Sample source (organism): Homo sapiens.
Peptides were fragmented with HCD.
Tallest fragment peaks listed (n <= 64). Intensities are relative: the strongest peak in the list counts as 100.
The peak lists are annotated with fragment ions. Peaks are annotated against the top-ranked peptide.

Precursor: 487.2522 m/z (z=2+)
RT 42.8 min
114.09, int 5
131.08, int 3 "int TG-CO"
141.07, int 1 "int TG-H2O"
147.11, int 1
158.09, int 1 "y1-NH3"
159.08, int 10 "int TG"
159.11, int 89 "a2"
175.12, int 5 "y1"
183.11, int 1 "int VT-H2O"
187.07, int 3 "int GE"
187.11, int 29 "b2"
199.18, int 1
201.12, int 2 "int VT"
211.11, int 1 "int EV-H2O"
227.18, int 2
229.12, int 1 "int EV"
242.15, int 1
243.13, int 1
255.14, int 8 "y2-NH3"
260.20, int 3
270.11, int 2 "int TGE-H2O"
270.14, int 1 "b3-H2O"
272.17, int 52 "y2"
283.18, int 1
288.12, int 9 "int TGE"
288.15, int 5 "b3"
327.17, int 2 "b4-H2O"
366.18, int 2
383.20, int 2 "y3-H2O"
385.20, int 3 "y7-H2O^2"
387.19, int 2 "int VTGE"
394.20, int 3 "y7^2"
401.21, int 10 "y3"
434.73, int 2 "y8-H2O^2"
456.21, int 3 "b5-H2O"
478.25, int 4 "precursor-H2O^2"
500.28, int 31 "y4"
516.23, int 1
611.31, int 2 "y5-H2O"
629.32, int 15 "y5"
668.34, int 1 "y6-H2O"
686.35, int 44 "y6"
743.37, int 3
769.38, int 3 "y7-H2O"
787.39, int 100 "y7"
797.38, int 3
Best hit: SVTGEVEPR (prob. 99%)
Modified residues: none | Neutral mass: 972.490 Da | Order taken from the database: S1-V2